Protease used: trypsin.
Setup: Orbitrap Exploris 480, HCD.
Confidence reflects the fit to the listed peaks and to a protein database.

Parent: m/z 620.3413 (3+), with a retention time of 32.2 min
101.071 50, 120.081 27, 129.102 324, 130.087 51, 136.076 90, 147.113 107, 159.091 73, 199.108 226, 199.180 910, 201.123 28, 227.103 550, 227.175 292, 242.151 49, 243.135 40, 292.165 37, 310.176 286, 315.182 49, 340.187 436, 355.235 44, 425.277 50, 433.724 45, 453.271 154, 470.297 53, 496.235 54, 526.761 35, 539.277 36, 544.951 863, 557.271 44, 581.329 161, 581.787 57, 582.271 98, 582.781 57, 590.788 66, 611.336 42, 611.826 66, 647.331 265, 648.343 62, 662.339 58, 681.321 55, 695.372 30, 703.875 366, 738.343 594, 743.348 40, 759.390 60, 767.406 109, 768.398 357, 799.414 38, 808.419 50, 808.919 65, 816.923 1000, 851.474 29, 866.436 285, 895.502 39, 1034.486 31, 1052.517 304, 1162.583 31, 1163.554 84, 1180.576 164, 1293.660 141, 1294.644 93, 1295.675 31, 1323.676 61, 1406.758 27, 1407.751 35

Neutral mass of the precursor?
With 1.00728 as the proton mass, (m/z − 1.00728) × 3 = 1858.002 Da.

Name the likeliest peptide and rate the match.
IIPEILQWKGGQGEYK (0.99)

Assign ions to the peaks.
y1 147.113 | y2 310.176 | y4 496.235 | y6 681.321 | y7 738.343 | y8 866.436 | y8^2 433.724 | y9 1052.517 | y9^2 526.761 | y10 1180.576 | y10^2 590.788 | y11 1293.660 | y11^2 647.331 | y12^2 703.875 | y13^2 768.398 | y14^2 816.923 | y14^3 544.951 | b2 227.175 | b4 453.271 | y1-18 129.102 | y1-17 130.087 | y2-18 292.165 | y10-17 1163.554 | y10-18^2 581.787 | y10-17^2 582.271 | y13-18^2 759.390 | a2 199.180 | a4 425.277 | int. PE-28 199.108 | int. PE 227.103 | int. LQ 242.151 | int. EI 243.135 | int. WK 315.182 | int. IPE 340.187 | int. ILQ 355.235 | int. PEILQ 581.329 | int. PEILQW 767.406 | Imm-Q 101.071 | Imm-Y 136.076 | Imm-W 159.091